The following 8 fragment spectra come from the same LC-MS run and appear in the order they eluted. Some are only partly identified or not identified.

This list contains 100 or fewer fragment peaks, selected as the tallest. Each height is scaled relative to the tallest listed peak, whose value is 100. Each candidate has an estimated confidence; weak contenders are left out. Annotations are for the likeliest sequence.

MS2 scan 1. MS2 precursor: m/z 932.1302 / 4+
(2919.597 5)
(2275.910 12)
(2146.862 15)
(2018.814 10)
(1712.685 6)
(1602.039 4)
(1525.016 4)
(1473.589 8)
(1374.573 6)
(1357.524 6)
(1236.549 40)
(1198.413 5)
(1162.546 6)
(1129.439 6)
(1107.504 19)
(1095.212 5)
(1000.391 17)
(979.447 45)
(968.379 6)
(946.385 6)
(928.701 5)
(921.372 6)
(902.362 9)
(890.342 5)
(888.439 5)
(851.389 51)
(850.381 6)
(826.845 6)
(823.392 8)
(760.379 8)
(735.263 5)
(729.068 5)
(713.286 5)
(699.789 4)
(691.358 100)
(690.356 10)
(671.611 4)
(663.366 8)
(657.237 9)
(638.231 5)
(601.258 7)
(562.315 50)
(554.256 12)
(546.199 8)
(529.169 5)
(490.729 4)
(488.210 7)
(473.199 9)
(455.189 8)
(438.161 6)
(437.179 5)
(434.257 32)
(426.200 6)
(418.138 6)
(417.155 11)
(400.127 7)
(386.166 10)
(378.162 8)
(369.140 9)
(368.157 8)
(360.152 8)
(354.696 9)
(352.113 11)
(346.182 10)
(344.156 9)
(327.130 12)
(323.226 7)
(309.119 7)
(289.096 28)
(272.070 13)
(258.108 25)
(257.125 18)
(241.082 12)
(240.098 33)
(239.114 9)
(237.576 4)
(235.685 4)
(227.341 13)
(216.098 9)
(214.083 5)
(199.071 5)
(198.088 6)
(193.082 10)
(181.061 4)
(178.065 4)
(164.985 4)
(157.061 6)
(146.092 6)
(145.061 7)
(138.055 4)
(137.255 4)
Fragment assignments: 145.061 = internal GS, 193.082 = y2, 198.088 = internal SQ-H2O, 216.098 = internal SQ, 240.098 = internal QE-H2O, 257.125 = internal QQ, 258.108 = internal QE, 289.096 = internal C(+57.02)Q, 344.156 = internal SQQ, 360.152 = y4-H2O, 368.157 = internal QQE-H2O, 378.162 = y4, 386.166 = internal QQE, 400.127 = internal QEC(+57.02)-H2O, 417.155 = internal C(+57.02)QQ, 418.138 = internal QEC(+57.02), 434.257 = b1, 473.199 = internal SQQE, 488.210 = y5-H2O, 546.199 = internal QEC(+57.02)Q, 562.315 = b2, 663.366 = a3, 691.358 = b3, 823.392 = a4, 851.389 = b4, 979.447 = b5, 1107.504 = b6, 1236.549 = b7, 2018.814 = b13, 2146.862 = b14, 2275.910 = b15
Likeliest peptide: (+304.21)-EQEC(+57.02)QQEC(+57.02)QQESQQESQQESQQEQQGSS with a sodium ion in place of a proton (+21.982 Da) (unlocalised) [tentative]

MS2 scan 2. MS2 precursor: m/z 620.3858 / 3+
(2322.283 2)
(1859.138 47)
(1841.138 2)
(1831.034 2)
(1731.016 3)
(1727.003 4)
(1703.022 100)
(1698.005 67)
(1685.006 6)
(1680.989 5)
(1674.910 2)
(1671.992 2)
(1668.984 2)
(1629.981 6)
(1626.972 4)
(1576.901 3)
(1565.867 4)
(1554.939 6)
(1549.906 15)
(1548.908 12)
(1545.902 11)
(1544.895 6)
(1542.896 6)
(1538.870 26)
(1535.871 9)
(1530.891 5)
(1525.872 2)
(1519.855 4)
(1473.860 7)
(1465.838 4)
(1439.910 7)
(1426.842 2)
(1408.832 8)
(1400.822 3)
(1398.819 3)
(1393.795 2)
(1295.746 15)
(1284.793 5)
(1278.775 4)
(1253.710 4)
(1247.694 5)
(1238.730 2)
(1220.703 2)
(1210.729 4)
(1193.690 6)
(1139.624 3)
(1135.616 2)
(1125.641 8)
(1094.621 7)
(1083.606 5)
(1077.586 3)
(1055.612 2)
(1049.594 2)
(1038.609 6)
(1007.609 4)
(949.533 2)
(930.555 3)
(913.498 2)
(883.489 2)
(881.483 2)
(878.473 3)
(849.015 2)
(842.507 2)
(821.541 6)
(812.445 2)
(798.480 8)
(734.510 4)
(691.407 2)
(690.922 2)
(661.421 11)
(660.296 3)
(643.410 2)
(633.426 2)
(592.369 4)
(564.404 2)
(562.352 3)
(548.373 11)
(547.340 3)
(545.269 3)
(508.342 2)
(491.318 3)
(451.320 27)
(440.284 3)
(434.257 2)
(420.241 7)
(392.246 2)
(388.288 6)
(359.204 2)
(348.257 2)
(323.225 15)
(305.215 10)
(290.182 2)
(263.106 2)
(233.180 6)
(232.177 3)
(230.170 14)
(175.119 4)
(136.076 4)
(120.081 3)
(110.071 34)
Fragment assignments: 305.215 = intact tag, 392.246 = a1, 420.241 = b1, 451.320 = y1, 564.404 = y2, 734.510 = y4, 821.541 = y5, 1007.609 = y7, 1038.609 = b4, 1125.641 = b5, 1210.729 = a6, 1220.703 = b6-H2O, 1238.730 = b6, 1295.746 = b7, 1408.832 = b8, 1439.910 = y8, 1859.138 = precursor
Likeliest peptide: (+304.21)-DK(+304.21)GESLGIK(+304.21) [fairly confident]

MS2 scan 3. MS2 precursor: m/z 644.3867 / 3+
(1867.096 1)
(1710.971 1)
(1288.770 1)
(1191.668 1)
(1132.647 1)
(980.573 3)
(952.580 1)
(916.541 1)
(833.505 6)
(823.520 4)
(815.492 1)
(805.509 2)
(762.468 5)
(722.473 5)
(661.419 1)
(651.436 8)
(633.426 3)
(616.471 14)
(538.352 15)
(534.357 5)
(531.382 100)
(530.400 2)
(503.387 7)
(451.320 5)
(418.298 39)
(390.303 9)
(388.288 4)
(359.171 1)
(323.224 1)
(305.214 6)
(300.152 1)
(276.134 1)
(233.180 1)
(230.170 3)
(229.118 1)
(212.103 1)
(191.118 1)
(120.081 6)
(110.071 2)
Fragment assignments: 120.081 = imm(F), 305.214 = intact tag, 451.320 = y1, 534.357 = b2, 538.352 = y2, 633.426 = b3, 651.436 = y3, 661.419 = internal K(+304.21)VE, 722.473 = y4, 762.468 = b4, 805.509 = y5-H2O, 815.492 = b5-H2O, 823.520 = y5, 833.505 = b5, 952.580 = a6, 980.573 = b6, 1191.668 = b8-H2O
Likeliest peptide: TK(+304.21)VEAFQTAISK(+304.21) [confident]

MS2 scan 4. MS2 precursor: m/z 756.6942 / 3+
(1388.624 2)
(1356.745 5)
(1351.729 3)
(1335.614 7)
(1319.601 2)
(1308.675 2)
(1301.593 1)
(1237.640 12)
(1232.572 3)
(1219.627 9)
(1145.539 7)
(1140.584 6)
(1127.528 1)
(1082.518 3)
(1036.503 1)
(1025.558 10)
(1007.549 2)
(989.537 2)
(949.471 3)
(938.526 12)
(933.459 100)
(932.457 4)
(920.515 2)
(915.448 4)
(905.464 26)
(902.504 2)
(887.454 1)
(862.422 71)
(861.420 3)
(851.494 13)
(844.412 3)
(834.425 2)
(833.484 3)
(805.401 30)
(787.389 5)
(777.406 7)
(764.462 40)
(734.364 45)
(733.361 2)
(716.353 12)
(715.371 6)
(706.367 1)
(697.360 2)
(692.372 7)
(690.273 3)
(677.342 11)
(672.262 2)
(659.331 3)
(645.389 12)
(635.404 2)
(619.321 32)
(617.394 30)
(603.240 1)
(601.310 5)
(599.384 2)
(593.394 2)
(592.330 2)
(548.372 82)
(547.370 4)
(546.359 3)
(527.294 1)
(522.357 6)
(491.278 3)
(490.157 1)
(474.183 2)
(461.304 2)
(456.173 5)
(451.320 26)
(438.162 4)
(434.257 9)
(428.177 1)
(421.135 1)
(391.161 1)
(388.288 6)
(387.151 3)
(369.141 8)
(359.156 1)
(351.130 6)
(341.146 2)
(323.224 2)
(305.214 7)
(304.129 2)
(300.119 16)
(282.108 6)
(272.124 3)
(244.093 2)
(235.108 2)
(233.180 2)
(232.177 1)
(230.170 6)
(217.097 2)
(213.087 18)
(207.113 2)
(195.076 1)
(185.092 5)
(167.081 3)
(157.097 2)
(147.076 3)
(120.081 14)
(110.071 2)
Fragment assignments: 120.081 = imm(F), 185.092 = internal PD-CO, 207.113 = internal SF-CO, 213.087 = internal PD, 217.097 = internal SF-H2O, 235.108 = internal SF, 244.093 = internal GEG, 282.108 = internal PDS-H2O, 300.119 = internal PDS, 305.214 = intact tag, 341.146 = internal GAPD, 387.151 = internal PDSS, 434.257 = b1, 451.320 = y1, 474.183 = internal PDSSS, 491.278 = b2, 548.372 = y2, 592.330 = a3, 617.394 = y3-H3PO4, 619.321 = y9-H3PO4 2+, 659.331 = b4-H2O, 677.342 = b4, 697.360 = y3-H2O, 706.367 = a5, 715.371 = y3, 716.353 = b5-H2O, 734.364 = b5, 764.462 = y4-H3PO4, 777.406 = a6, 787.389 = b6-H2O, 805.401 = b6, 834.425 = a7, 844.412 = b7-H2O, 851.494 = y5-H3PO4, 862.422 = b7, 905.464 = a8, 915.448 = b8-H2O, 933.459 = b8, 938.526 = y6-H3PO4, 949.471 = y5, 1025.558 = y7-H3PO4, 1036.503 = y6, 1127.528 = b10-H2O, 1140.584 = y8-H3PO4, 1145.539 = b10, 1232.572 = b11, 1237.640 = y9-H3PO4, 1301.593 = b12-H2O, 1308.675 = y10-H3PO4, 1319.601 = b12, 1335.614 = y9, 1388.624 = b13-H2O
Likeliest peptide: (+304.21)-EGEGGAGAPDSSSFS(+79.97)PK(+304.21) [confident]

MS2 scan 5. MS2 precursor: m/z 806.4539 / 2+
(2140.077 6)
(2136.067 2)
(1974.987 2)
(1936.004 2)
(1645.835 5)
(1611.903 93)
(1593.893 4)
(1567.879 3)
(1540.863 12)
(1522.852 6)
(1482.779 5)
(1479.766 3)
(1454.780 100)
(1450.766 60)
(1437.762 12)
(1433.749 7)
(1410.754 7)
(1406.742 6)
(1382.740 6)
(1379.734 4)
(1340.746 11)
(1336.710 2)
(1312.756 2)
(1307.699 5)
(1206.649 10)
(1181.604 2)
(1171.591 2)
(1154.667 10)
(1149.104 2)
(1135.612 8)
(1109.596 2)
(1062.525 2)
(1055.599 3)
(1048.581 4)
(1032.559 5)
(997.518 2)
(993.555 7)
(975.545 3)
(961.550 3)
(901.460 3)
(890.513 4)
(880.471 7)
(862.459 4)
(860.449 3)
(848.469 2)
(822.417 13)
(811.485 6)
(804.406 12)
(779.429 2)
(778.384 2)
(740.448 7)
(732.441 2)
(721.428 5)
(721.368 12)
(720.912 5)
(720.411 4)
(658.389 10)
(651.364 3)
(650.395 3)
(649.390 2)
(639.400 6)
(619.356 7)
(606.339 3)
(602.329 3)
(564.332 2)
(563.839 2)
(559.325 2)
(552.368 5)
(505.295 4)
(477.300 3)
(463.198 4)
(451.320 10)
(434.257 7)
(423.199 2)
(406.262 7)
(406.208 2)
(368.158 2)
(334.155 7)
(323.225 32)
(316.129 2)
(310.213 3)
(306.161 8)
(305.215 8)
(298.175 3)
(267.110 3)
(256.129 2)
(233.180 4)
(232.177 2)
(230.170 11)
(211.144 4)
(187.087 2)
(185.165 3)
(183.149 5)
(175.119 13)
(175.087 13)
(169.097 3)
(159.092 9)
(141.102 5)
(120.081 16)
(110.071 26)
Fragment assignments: 120.081 = imm(F), 175.119 = y1, 305.215 = intact tag, 406.208 = y3-NH3, 406.262 = b1, 477.300 = b2, 564.332 = b3, 602.329 = y5-NH3, 619.356 = y5, 651.364 = b4, 732.441 = y6, 779.429 = b6, 862.459 = b7-H2O, 880.471 = b7, 890.513 = y8, 961.550 = y9, 975.545 = b8-H2O, 993.555 = b8, 1048.581 = y10, 1135.612 = y11, 1206.649 = y12, 1611.903 = precursor
Likeliest peptide: (+304.21)-TASSAGTLPVTFR [fairly confident]

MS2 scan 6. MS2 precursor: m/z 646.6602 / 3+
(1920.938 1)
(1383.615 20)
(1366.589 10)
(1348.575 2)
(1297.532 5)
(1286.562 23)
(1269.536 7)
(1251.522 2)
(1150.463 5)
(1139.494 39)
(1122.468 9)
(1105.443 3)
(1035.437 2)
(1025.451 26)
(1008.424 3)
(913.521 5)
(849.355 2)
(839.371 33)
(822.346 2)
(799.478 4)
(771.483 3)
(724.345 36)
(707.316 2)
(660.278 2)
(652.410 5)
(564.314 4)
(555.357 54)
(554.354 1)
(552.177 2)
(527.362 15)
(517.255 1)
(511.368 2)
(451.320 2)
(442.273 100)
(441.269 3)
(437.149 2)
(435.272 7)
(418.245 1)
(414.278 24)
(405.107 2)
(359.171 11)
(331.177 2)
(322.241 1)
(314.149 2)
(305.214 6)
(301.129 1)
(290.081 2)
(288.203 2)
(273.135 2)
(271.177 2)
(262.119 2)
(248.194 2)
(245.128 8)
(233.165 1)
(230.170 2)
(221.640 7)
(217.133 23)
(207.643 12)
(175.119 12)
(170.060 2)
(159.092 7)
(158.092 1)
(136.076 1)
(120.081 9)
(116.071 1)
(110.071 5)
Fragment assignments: 110.071 = imm(H), 120.081 = imm(F), 158.092 = y1-NH3, 159.092 = imm(W), 175.119 = y1, 217.133 = internal PF-CO, 221.640 = b1 2+, 245.128 = internal PF, 262.119 = internal FN, 271.177 = y2-NH3, 273.135 = internal NW-CO, 288.203 = y2, 290.081 = internal C(+57.02)E, 301.129 = internal NW, 305.214 = intact tag, 359.171 = internal PFN, 405.107 = internal DC(+57.02)E, 414.278 = a1, 418.245 = y3-NH3, 435.272 = y3, 437.149 = internal C(+57.02)EF, 442.273 = b1, 527.362 = a2, 552.177 = internal DC(+57.02)EF, 555.357 = b2, 564.314 = y4, 652.410 = b3, 660.278 = internal PFNWD, 707.316 = y5-NH3, 724.345 = y5, 771.483 = a4, 799.478 = b4, 822.346 = y6-NH3, 839.371 = y6, 913.521 = b5, 1008.424 = y7-NH3, 1025.451 = y7, 1122.468 = y8-NH3, 1139.494 = y8, 1269.536 = y9-NH3, 1286.562 = y9, 1366.589 = y10-NH3, 1383.615 = y10
Likeliest peptide: (+304.21)-HIPFNWDC(+57.02)EFIR [confident]

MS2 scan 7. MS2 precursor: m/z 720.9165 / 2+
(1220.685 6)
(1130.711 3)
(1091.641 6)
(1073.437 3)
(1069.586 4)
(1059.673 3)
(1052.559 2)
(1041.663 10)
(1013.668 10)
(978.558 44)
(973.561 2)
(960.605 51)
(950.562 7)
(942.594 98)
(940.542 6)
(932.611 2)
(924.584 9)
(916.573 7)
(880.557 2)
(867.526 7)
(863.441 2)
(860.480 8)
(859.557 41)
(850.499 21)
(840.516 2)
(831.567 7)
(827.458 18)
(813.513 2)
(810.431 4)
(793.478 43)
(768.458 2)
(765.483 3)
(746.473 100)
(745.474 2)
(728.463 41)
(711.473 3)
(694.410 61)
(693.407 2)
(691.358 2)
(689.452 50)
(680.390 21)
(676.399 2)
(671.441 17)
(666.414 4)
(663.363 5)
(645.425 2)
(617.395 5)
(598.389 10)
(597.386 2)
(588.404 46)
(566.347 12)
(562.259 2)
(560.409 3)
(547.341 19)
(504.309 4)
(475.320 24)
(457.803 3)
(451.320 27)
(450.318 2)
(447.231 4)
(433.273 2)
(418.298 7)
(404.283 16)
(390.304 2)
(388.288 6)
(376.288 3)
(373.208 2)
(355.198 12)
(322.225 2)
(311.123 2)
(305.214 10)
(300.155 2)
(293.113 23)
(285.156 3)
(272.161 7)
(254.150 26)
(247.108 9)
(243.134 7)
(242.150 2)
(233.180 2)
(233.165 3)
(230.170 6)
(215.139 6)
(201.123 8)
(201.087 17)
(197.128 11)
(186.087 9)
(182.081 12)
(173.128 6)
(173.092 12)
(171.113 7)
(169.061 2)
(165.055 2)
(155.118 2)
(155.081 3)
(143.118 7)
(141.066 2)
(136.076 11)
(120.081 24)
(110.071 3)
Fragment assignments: 136.076 = imm(Y), 143.118 = internal GL-CO, 171.113 = internal GL, 173.092 = internal AE-CO, 173.128 = internal TV-CO, 182.081 = y1, 197.128 = internal LT-H2O, 201.087 = internal AE, 201.123 = internal TV, 215.139 = internal LT, 254.150 = internal LTG-H2O, 272.161 = internal LTG, 293.113 = y2-H2O, 300.155 = internal VAE, 305.214 = intact tag, 311.123 = y2, 373.208 = internal TGLT, 376.288 = a1, 404.283 = b1, 475.320 = b2, 560.409 = a3, 588.404 = b3, 671.441 = b4-H2O, 689.452 = b4, 728.463 = b5-H2O, 746.473 = b5, 831.567 = a6, 859.557 = b6, 932.611 = a7, 942.594 = b7-H2O, 960.605 = b7, 1041.663 = b8-H2O, 1059.673 = b8, 1130.711 = b9
Likeliest peptide: (+304.21)-VALTGLTVAEY [confident]

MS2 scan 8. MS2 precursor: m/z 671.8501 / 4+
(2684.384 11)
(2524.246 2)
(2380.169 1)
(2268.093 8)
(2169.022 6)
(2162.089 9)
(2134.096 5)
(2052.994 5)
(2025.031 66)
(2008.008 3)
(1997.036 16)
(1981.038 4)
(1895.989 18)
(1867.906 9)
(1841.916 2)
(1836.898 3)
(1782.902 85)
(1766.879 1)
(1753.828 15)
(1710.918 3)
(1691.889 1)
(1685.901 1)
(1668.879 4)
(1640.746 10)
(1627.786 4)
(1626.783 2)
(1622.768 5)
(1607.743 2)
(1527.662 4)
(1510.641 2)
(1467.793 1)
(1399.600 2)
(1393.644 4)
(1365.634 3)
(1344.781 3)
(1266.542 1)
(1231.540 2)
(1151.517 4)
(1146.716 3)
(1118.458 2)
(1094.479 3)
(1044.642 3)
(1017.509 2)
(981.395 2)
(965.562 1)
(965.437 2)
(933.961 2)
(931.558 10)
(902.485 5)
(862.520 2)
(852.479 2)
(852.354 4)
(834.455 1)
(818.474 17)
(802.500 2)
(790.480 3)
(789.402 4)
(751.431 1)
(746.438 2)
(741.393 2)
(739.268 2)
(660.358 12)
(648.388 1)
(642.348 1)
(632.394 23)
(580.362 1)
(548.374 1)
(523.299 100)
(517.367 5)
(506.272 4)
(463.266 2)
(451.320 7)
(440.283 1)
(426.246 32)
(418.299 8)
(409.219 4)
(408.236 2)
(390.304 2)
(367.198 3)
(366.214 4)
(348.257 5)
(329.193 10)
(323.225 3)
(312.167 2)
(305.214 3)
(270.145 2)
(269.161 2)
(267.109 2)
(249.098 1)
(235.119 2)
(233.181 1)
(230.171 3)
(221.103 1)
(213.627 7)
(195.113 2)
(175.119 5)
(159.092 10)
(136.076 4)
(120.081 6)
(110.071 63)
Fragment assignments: 110.071 = imm(H), 159.092 = imm(W), 175.119 = y1, 195.113 = internal PP, 213.627 = y4 2+, 235.119 = internal HP, 249.098 = internal EH-H2O, 267.109 = internal EH, 305.214 = intact tag, 312.167 = y3-NH3, 329.193 = y3, 390.304 = a1, 408.236 = y4-H2O, 409.219 = y4-NH3, 418.299 = b1, 426.246 = y4, 506.272 = y5-NH3, 517.367 = b2, 523.299 = y5, 632.394 = b3, 660.358 = y6, 789.402 = y7, 790.480 = a4, 818.474 = b4, 902.485 = y8, 931.558 = b5, 933.961 = y16 2+, 1017.509 = y9, 1044.642 = b6, 1151.517 = y10-NH3, 1399.600 = y12, 1510.641 = y13-NH3, 1527.662 = y13, 1640.746 = y14, 1753.828 = y15, 1782.902 = b12, 1895.989 = b13, 1997.036 = a14, 2008.008 = b14-NH3, 2025.031 = b14, 2052.994 = y17, 2134.096 = a15, 2162.089 = b15, 2684.384 = precursor
Likeliest peptide: (+304.21)-LVDWIILQC(+57.02)AEDIEHPPPGR with a sodium ion in place of a proton (+21.982 Da) (unlocalised) [fairly confident]

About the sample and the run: Species sampled: Rattus norvegicus. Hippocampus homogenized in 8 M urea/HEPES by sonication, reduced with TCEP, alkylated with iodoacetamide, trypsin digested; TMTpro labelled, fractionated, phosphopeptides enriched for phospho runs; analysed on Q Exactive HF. The sample: material: hippocampus; time: young adult (8 weeks old at start); tmt mix: ethanol gavage and water gavage rats; fraction: 7. The protease used was trypsin. Instrument = Q Exactive HF.